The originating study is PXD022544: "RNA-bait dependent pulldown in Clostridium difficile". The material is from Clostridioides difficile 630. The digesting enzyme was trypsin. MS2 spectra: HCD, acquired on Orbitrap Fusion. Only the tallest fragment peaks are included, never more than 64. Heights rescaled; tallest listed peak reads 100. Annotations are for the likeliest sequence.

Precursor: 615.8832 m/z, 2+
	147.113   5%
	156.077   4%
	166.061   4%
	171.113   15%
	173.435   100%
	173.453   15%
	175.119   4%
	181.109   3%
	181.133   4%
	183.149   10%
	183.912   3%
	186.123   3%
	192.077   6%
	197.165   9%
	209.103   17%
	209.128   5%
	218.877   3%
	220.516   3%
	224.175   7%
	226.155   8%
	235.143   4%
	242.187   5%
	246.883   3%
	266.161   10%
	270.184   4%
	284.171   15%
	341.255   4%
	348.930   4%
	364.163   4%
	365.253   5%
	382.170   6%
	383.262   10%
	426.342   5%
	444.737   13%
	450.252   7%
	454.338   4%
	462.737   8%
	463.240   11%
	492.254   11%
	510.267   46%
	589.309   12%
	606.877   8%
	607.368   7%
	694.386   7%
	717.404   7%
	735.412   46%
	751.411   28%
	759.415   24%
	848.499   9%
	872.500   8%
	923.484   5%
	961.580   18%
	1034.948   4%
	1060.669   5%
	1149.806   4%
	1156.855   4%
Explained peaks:
147.113	y1 +K
284.171	y2 +H
510.267	y4 +PE
735.412	y6 +PK
848.499	y7 +L
961.580	y8 +L
1060.669	y9 +V
171.113	b1 +[+42.0106]-K
270.184	b2 +V
383.262	b3 +L
266.161	y2-18
492.254	y4-18
717.404	y6-18
365.253	b3-18
242.187	a2
606.877	p-18^2
607.368	p-17^2
364.163	internal-PEH
589.309	internal-PKPEH
Suggested sequence: [+42.0106]-KVLLPKPEHK, 0.85; or something else, 0.15
Elemental formula: C58H99N15O14 | Monoisotopic mass: 1229.7496 Da | Error: +1.8 ppm | Share of listed intensity explained: 40% | Organism: Clostridioides difficile | Precursor neutral mass: 1229.752 Da